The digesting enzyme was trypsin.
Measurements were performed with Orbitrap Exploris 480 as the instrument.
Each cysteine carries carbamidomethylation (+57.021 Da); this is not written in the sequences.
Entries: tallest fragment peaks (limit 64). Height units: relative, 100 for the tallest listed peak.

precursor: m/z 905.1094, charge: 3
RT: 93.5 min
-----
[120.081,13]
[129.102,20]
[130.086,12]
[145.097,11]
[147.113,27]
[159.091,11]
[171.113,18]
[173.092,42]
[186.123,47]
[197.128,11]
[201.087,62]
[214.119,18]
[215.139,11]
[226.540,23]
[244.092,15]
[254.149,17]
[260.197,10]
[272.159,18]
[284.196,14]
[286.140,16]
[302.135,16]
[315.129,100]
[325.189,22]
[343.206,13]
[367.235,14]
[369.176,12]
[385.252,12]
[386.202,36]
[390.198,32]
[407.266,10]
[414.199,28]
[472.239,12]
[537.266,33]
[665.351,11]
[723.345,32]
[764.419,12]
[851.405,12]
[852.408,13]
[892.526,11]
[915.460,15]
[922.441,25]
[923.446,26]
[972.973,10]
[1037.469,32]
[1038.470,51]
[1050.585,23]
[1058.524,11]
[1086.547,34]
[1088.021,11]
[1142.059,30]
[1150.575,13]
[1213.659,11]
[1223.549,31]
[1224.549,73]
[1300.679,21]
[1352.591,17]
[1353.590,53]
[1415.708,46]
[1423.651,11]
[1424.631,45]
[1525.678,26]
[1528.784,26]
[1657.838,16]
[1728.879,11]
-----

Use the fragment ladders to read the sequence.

Given a precursor m/z of 905.1094 and a charge of 3+, the neutral mass equals 2712.306 Da.

Take water plus a proton (19.018) as the start and read the y series from the C-terminus:
y1 147.113: +128.095 = K
y2 260.197: +113.084 = L/I
y3 407.266: +147.069 = F
y5 665.351: +258.085 = maybe E + E
y6 764.419: +99.068 = V
y7 892.526: +128.107 = K
y9 1050.585: +158.059 = a gap that could be A + S, or G + T
y10 1213.659: +163.074 = Y
y11 1300.679: +87.020 = S
y12 1415.708: +115.029 = D
y13 1528.784: +113.076 = L/I
y14 1657.838: +129.054 = E
y15 1728.879: +71.041 = A
How far from the last y ion to MH+? 984.43 = residues left unassigned

From a start of one proton (1.007), the b ions read from the N-terminal end:
b2 201.087: +200.080 = a gap that could be A + E
b3 315.129: +114.042 = N
b4 414.199: +99.070 = V

From b 414.199, y 1728.879 and the neutral mass: 571.24 = residues left unassigned

Together the steps give <200.080>NV<571.24>AELDSY<158.059>KV<258.085>FLK, with each open stretch written as its mass. Read L as L or I.

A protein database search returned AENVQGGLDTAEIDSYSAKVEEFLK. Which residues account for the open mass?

AE accounts for the 200.080 gap (calc. 200.080).
QGGLDT accounts for the 571.24 gap (calc. 571.260).
SA accounts for the 158.059 gap (calc. 158.069).
EE accounts for the 258.085 gap (calc. 258.085).
Total: 2712.313 Da calculated, 2712.306 Da from the precursor.

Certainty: high
Ion assignments:
147.113  y1
260.197  y2
407.266  y3
665.351  y5
764.419  y6
892.526  y7
1050.585  y9
1213.659  y10
1300.679  y11
1415.708  y12
1528.784  y13
1657.838  y14
1728.879  y15
915.460  y16++
972.973  y17++
1086.547  y20++
1150.575  y21++
201.087  b2
315.129  b3
414.199  b4
129.102  y1-H2O
130.086  y1-NH3
1142.059  y21-NH3++
173.092  a2
386.202  a4
171.113  GL internal
186.123  NV-CO internal
214.119  NV internal
244.092  EN internal
286.140  GLD internal
302.135  TAE internal
120.081  imm. F